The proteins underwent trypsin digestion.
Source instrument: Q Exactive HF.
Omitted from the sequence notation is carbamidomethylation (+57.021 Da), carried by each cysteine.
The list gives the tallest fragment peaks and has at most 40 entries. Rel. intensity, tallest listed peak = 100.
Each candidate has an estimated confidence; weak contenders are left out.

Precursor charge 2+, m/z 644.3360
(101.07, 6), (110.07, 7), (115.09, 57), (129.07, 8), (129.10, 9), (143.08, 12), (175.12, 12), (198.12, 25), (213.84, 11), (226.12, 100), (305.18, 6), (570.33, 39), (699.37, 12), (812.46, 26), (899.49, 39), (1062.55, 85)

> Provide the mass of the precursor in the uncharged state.
1286.657 Da, the result of (m/z minus 1.00728) times 2.

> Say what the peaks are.
- 226.12: b2
- 1062.55: y9
- 899.49: y8
- 570.33: y5
- 812.46: y7
- 198.12: a2
- 175.12: y1
- 699.37: y6
- 101.07: imm(Q)

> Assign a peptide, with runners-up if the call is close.
  PQYSLEPVAQR | 0.99

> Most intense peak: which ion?
m/z 226.12 = b2; the first 2 residues (PQ), charge 1+.